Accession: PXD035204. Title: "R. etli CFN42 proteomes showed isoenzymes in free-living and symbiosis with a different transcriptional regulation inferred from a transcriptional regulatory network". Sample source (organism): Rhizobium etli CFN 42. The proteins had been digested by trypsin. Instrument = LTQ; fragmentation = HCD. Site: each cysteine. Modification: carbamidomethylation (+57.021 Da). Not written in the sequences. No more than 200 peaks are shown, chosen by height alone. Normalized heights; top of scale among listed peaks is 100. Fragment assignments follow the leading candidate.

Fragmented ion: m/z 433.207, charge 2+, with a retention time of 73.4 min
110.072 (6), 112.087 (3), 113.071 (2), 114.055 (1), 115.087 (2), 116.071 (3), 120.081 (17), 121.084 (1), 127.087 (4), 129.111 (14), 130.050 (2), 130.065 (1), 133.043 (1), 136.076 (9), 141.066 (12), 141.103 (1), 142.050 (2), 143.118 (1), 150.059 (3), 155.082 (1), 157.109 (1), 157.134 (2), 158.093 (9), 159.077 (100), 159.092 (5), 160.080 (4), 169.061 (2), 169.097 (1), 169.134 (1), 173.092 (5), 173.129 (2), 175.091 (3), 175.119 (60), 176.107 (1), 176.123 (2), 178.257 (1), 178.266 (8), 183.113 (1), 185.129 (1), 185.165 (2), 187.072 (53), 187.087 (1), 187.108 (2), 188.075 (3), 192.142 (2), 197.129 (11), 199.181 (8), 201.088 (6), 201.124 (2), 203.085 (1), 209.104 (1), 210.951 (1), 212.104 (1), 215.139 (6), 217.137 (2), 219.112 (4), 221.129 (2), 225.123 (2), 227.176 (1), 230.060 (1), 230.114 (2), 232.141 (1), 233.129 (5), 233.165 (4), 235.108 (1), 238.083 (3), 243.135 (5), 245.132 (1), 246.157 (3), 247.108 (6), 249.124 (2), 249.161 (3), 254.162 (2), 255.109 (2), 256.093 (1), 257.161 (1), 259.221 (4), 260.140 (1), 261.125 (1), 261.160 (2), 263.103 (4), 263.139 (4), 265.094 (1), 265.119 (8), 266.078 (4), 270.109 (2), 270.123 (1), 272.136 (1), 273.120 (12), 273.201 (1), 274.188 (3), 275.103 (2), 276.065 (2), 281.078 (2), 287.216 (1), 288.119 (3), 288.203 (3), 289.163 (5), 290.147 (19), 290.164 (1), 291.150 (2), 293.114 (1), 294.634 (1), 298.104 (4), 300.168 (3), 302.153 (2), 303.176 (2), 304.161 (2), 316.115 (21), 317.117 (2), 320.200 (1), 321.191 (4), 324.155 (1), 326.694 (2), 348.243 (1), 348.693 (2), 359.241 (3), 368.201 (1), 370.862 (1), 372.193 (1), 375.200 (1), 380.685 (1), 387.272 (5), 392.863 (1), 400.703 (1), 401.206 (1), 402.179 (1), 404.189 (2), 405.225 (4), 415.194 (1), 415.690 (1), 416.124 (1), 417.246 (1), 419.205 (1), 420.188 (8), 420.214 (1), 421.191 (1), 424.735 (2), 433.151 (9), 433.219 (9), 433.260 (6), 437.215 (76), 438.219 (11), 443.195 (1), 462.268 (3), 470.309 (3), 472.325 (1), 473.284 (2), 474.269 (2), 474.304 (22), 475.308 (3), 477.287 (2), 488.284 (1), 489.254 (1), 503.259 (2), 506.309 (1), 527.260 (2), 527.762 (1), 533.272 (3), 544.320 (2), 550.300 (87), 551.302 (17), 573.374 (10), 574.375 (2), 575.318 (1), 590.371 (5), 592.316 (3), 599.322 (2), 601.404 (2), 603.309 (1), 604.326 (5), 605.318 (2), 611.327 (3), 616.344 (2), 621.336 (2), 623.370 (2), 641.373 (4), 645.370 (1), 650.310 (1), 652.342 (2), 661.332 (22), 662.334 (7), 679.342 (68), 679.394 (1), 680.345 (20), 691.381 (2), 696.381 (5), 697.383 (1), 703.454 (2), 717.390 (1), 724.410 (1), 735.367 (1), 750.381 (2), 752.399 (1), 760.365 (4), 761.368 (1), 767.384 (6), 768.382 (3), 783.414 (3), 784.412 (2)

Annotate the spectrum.
175.119 y1 +R, 290.147 y2 +D, 437.215 y3 +F, 550.300 y4 +L, 679.342 y5 +E, 750.381 y6 +A, 187.072 b2 +DA, 316.115 b3 +E, 157.109 y1-18, 158.093 y1-17, 272.136 y2-18, 273.120 y2-17, 419.205 y3-18, 420.188 y3-17, 533.272 y4-17, 661.332 y5-18, 169.061 b2-18, 298.104 b3-18, 159.077 a2, 288.119 a3, 173.092 int AE-28, 201.088 int AE, 215.139 int EL-28, 225.123 int EL-18, 233.165 int LF-28, 235.108 int FD-28, 243.135 int EL, 261.160 int LF, 263.103 int FD, 112.087 Imm-R-17, 120.081 Imm-F, 121.084 Imm-F iso1, 160.080 a2 iso1, 176.123 y1 iso1, 188.075 b2 iso1, 291.150 y2 iso1, 317.117 b3 iso1, 421.191 y3-17 iso1, 438.219 y3 iso1, 551.302 y4 iso1, 662.334 y5-18 iso1, 680.345 y5 iso1

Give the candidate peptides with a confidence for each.
DAELFDR
Estimated confidence: firm

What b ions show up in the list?
b2 and b3.